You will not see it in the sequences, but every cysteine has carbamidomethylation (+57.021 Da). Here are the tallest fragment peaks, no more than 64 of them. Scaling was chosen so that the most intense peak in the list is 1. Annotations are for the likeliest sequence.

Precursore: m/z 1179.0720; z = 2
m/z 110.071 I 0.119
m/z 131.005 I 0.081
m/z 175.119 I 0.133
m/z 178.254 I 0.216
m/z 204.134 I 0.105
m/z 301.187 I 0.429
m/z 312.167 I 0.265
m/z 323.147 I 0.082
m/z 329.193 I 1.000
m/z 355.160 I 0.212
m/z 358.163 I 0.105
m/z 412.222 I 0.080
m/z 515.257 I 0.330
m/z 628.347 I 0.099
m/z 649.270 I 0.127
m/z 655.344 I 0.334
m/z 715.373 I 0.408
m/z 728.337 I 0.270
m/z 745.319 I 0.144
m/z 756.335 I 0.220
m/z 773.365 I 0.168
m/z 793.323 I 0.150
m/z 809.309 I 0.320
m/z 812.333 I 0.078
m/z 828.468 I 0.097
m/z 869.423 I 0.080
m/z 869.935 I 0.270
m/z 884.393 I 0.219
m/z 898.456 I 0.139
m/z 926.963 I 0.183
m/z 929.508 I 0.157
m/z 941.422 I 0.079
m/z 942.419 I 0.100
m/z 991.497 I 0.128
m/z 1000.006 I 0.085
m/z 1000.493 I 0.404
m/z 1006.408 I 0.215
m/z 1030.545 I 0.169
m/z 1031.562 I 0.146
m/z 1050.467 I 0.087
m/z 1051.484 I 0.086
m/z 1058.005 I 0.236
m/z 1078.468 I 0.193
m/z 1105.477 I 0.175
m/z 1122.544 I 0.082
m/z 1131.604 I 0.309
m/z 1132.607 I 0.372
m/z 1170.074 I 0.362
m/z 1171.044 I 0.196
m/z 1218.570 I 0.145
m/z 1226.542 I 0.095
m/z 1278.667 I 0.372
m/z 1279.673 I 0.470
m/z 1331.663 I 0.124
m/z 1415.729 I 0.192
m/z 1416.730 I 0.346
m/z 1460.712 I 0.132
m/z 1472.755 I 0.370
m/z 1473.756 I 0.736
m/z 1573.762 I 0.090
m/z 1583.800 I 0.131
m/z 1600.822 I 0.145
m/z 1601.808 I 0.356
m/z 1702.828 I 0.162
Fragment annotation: 175.12 is y1 | 329.19 is y3 | 515.26 is y5 | 628.35 is y6 | 715.37 is y7 | 828.47 is y8 | 929.51 is y9 | 1030.55 is y10 | 1131.60 is y11 | 1278.67 is y12 | 1415.73 is y13 | 1472.76 is y14 | 1600.82 is y15 | 1000.01 is y19++ | 358.16 is b3 | 756.34 is b7 | 884.39 is b8 | 941.42 is b9 | 1078.47 is b10 | 312.17 is y3-NH3 | 1583.80 is y15-NH3 | 991.50 is y19-NH3++ | 728.34 is a7 | 1170.07 is p-NH3++ | 323.15 is internal GHQ | 110.07 is immonium H | 942.42 is b9 isotope | 1132.61 is y11 isotope | 1279.67 is y12 isotope | 1416.73 is y13 isotope | 1473.76 is y14 isotope
Peptide candidates:
1) IEDFGGHQGHFTTTISLGEPGR with an M+1 precursor (prob. 90%)
Calculated mass: 2355.1244 Da; Intensity explained: 58%; Bonds covered: 14 of 21
Likely co-fragmented peptide: [Gln->pyro-Glu]-QTGGHGQYGHVIIEIEPQEPGK, 2+, precursor 1179.08. Ions: 204.13 is y2 | 301.19 is y3 | 649.27 is b7 | 655.34 is y6 | 812.33 is b8 | 1105.48 is b11 | 1218.57 is b12 | 1702.83 is b16

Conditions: organism=Moorella thermoacetica ATCC 39073. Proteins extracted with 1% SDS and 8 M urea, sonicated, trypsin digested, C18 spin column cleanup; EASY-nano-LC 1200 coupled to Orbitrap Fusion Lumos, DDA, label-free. The sample: strain: ATCC 39073. Protease: trypsin. Precursors were fragmented using HCD; instrument: Orbitrap Fusion Lumos.